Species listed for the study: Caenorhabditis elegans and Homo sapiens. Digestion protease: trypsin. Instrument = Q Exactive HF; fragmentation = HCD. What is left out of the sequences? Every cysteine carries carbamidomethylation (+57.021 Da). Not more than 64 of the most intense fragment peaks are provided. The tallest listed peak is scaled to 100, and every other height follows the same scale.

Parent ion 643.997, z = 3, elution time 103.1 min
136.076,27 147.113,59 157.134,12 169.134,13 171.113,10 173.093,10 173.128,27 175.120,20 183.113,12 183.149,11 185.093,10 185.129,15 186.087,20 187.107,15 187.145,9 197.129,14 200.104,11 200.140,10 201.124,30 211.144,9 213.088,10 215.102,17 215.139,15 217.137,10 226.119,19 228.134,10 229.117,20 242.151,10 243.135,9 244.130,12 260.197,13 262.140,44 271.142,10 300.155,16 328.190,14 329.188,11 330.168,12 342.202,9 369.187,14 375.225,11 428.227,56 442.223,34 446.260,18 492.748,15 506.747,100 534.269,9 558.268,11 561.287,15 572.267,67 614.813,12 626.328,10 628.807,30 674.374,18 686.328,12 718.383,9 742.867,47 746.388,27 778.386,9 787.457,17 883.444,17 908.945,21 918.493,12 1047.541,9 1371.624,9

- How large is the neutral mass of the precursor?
  By the relation M = (m/z − 1.00728) × 3, M is 1928.969 Da.

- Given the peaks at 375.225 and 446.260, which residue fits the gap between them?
  They sit 71.035 apart, and that matches alanine (A) (residue mass 71.037).

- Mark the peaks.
  506.747  b8(2+)
572.267  b9(2+)
147.113  y1
742.867  b12(2+)
262.140  y2
442.223  b7(2+)
201.124  b2
628.807  b10(2+)
173.128  a2
746.388  b6
136.076  imm. Y
908.945  y15(2+)
229.117  int(LD)
674.374  y6
446.260  y4
787.457  y7
883.444  b7
300.155  int(LDA)
185.129  int(AI)
561.287  y5
918.493  y8
244.130  y2-H2O
157.134  int(AI-CO)
330.168  b3
183.113  b2-H2O
375.225  y3
342.202  int(LLD)
778.386  b13(2+)
1047.541  y9

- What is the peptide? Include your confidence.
  ISERPYHEMLLDAIDK - secure

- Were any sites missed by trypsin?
  None were missed.